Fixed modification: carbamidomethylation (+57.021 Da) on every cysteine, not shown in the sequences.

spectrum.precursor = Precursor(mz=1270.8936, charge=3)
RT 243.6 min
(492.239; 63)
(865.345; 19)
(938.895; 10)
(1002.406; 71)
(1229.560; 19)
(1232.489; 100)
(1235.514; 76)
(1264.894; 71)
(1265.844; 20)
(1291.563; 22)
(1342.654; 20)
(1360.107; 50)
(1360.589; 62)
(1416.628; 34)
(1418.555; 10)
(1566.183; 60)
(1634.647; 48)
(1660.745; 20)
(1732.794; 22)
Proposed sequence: SPYSMDANLLHISYEGGVLEDTWTEHEEDMWR
Confidence in the match: highly likely
Not ruled out: nothing close
Mods: none; Chemical formula: C167H240N42O57S2; Theoretical neutral mass: 3809.6614 Da; Share of listed intensity explained: 67%; Cleavages seen: 11 of 31; From protein: Argininosuccinate synthase (argG, P59604); Species: Pseudomonas putida; Precursor neutral mass: 3809.659 Da; Order not shown by the fragments: S1-L9, S13-V18, L19-E20, D21-T22, T24-E25, E27-D29, M30-R32
Marked peaks:
- 492.239: y3+
- 865.345: y6+
- 938.895: y14++
- 1002.406: y7+
- 1229.560: b11+
- 1232.489: y9+
- 1264.894: parent-H2O+++
- 1291.563: y21++
- 1342.654: b12+
- 1360.107: y22++
- 1416.628: y23++
- 1418.555: y10+
- 1634.647: y12+

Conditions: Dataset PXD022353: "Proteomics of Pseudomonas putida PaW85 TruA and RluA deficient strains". Source organism: Pseudomonas putida KT2440. Cleaved with trypsin. Which instrument? LTQ Orbitrap XL.